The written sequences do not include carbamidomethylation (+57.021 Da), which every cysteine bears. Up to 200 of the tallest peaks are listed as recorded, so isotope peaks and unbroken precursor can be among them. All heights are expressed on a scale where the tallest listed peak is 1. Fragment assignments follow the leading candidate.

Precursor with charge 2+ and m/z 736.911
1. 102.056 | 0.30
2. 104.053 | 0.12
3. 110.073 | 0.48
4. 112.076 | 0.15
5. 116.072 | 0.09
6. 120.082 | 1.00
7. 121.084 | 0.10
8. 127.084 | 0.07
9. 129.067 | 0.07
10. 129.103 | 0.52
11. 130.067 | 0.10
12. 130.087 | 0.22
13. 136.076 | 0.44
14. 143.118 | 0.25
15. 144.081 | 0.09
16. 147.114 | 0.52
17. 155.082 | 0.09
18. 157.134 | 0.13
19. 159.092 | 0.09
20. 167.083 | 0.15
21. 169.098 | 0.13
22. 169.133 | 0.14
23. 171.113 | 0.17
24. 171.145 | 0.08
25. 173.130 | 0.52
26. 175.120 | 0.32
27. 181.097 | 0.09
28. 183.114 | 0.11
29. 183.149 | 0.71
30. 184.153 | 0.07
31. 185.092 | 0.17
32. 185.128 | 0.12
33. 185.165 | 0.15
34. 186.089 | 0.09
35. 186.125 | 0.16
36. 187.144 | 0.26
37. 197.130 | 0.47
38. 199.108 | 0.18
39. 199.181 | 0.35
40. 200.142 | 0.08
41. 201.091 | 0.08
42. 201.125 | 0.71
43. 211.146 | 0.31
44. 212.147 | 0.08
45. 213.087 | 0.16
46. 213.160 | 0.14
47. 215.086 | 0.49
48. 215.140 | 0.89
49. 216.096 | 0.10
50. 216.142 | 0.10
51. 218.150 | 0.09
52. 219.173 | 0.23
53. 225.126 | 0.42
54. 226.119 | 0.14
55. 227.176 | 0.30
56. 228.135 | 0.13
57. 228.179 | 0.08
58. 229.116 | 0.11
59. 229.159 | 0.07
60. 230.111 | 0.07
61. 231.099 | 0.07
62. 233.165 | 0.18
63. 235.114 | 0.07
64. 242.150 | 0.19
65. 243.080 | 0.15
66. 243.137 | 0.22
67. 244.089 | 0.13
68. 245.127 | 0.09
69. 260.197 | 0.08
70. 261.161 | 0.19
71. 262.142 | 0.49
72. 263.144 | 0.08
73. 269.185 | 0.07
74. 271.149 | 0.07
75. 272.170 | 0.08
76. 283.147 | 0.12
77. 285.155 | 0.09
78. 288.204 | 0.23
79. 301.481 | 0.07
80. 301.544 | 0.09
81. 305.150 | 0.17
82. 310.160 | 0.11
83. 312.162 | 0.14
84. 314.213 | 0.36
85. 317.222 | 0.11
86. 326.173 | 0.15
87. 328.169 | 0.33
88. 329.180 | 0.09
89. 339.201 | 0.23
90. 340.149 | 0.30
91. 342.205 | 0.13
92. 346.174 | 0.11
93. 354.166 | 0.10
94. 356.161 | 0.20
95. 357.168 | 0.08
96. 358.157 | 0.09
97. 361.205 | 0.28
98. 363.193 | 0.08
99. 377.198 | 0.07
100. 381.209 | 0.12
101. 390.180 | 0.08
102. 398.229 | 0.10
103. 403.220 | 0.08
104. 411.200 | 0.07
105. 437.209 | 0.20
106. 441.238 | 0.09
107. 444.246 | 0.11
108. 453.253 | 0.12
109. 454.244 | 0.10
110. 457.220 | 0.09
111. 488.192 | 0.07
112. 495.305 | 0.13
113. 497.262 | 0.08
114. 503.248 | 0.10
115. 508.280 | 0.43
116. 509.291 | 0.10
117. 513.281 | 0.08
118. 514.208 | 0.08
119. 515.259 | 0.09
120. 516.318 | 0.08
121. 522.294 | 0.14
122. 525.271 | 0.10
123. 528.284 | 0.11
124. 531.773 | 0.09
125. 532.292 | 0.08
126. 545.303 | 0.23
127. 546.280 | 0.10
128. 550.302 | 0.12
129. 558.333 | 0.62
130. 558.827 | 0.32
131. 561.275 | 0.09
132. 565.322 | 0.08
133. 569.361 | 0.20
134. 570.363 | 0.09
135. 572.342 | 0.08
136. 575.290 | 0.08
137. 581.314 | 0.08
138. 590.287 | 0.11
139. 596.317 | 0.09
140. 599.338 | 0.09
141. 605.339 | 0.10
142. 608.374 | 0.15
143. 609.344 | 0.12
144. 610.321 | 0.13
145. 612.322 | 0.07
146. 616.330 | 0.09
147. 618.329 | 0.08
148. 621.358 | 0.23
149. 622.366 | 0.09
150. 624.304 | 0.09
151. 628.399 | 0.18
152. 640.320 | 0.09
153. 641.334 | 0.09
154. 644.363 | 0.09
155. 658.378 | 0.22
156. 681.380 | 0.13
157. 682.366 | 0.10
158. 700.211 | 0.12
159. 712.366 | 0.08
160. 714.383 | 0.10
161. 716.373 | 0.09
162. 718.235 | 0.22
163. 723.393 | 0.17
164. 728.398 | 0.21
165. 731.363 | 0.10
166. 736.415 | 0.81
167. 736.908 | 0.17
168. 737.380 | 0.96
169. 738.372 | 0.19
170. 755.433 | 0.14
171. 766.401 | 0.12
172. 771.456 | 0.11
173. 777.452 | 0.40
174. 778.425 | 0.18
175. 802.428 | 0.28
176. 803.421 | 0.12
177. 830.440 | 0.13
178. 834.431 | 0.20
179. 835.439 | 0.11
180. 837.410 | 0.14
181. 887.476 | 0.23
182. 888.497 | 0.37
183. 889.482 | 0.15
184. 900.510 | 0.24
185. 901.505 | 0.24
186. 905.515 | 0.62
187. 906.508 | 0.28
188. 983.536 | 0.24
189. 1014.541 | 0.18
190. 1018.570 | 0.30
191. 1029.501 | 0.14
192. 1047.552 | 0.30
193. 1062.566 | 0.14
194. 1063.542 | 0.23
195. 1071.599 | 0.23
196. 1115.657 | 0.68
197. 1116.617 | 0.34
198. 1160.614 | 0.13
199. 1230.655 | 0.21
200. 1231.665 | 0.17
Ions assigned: a1 = 102.056; F immonium = 120.082; F immonium+i = 121.084; y1-H2O = 129.103; y1-NH3 = 130.087; y1 = 147.114; a2 = 215.140; a2+i = 216.142; b2-H2O = 225.126; b2 = 243.137; y2 = 262.142; y2+i = 263.144; internal LDP = 326.173; b3-H2O = 340.149; b3 = 358.157; y3 = 361.205; b4-H2O = 437.209; y7^2 = 453.253; y4 = 508.280; internal K(+27.99)LFV = 516.318; y9^2 = 558.333; y5 = 621.358; y5+i = 622.366; precursor-NH3^2 = 728.398; precursor^2 = 736.908; y6 = 777.452; b7-H2O = 834.431; b7-H2O+i = 835.439; y7-NH3 = 888.497; y7 = 905.515; y9 = 1115.657; y10 = 1230.655; y10+i = 1231.665
Proposed sequence: ELDPIQK(+27.99)LFVDK, probability 0.90
Elemental formula: C68H109N15O21 | Theoretical neutral mass: 1471.7922 Da | Share of listed intensity explained: 28% | Protein match: ATP synthase peripheral stalk subunit F6, mitochondrial (ATP5PF, P18859) | Protein's organism: Homo sapiens | Precursor neutral mass: 1471.807 Da | Order not shown by the fragments: E1-L2, P4-I5

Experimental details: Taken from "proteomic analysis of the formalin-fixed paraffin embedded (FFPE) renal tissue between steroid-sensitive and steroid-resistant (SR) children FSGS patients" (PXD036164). Material from Homo sapiens was analysed. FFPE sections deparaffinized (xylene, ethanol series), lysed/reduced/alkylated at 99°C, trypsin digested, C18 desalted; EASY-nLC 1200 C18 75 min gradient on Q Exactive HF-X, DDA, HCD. Sample conditions: material: kidney biopsy, formalin-fixed paraffin-embedded; clinical group: focal segmental glomerulosclerosis (children). The enzyme used for digestion was trypsin. Dissociation method: HCD.